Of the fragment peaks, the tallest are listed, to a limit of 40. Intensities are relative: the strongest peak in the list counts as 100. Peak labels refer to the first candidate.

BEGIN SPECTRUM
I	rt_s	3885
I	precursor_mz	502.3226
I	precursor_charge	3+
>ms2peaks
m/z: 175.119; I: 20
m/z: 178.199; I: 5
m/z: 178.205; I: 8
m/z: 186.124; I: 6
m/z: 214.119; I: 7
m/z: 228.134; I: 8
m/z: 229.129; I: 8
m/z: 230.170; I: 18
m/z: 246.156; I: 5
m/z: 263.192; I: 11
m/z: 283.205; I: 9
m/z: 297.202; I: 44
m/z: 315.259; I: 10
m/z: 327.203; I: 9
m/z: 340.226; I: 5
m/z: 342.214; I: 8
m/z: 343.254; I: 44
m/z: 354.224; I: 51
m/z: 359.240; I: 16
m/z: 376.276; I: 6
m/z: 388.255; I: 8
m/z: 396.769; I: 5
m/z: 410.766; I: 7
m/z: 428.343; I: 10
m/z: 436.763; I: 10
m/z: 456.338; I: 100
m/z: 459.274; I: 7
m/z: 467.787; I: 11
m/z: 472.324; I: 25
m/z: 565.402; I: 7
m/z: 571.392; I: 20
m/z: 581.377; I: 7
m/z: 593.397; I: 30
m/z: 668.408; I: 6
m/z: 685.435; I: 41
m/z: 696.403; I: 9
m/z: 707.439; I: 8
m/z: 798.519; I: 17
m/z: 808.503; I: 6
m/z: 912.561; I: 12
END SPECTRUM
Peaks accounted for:
175.119,y1 +R
246.156,y2 +A
359.240,y3 +L
472.324,y4 +I
571.392,y5 +V
685.435,y6 +N
798.519,y7 +L
912.561,y8 +N
343.254,b1 +(tmt)-L
456.338,b2 +I
593.397,b3 +H
297.202,b3²⁺
707.439,b4 +N
354.224,b4²⁺
410.766,b5²⁺ +L
467.787,b6²⁺ +N
229.129,y2-NH3
342.214,y3-NH3
668.408,y6-NH3
459.274,b6-NH3²⁺
315.259,a1
428.343,a2
565.402,a3
186.124,int(NV-CO)
214.119,int(NV)
228.134,int(NL)
327.203,int(LNV)
230.170,intact tag
Peptide matches:
  (tmt)-LIHNLNVILAR	0.99
Modified residues: a TMT 6/10/11-plex tag on the N-terminus
Formula: C66[13C]4H122N19[15N]O16
Theoretical neutral mass: 1503.9452 Da
Precursor mass error: +0.5 ppm
Bond coverage: 10 of 10
Protein match: Alpha-2-macroglobulin receptor-associated protein (Lrpap1, P55302)
Position in protein: 114-124
Order not fixed by the main ion series: none

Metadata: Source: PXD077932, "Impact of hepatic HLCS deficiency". Sample: Mus musculus. Conditions of this sample: run type: fraction series; material: liver; genotype: Hlcs floxed; time: 24 h fasted; tmt mix: eGFP-injected control and iCre-injected Hlcs liver knockout; fraction: 24. Proteins were cut into peptides with trypsin. Instrument: Orbitrap Fusion Lumos, HCD.